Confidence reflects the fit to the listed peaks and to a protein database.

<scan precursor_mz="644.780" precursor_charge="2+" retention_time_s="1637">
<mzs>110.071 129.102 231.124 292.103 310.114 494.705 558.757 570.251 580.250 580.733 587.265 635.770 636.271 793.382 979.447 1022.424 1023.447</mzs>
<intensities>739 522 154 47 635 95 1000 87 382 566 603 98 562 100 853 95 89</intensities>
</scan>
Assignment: DGHGEC[Carbamidomethyl]C[Carbamidomethyl]GIRK - strong, 90%
Mods: carbamidomethylation on C6 and carbamidomethylation on C7; Calculated monoisotopic mass: 1287.5448 Da; Explained intensity: 78%; Bond coverage: 4 of 10; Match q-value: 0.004; Organism: Pseudomonas putida; Neutral mass: 1287.545 Da; Order not fixed by the main ion series: G4-E5, C6-K11
Fragment annotation: y6 at 793.382; y8 at 979.447; y9^2 at 558.757; y10^2 at 587.265; b3 at 310.114; y1-H2O at 129.102; b3-H2O at 292.103; precursor-H2O^2 at 635.770; precursor-NH3^2 at 636.271; imm(H) at 110.071

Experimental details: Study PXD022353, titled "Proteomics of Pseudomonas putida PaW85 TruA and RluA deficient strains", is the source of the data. Sample source (organism): Pseudomonas putida KT2440. The study asks how loss of the tRNA pseudouridine synthases TruA or RluA changes the proteome of Pseudomonas putida, in relation to an elevated mutation frequency. Wild-type, truA deletion and rluA deletion strains were grown in three independent cultures each to mid-log phase and compared by label-free whole-cell proteomics. Sample conditions: strain: PaW85 (KT2440 isogenic); material: whole cells; genotype: wild type; medium: M9 glucose + casamino acids; time: mid-log phase. Protease for the digest: trypsin. Which instrument? LTQ Orbitrap XL.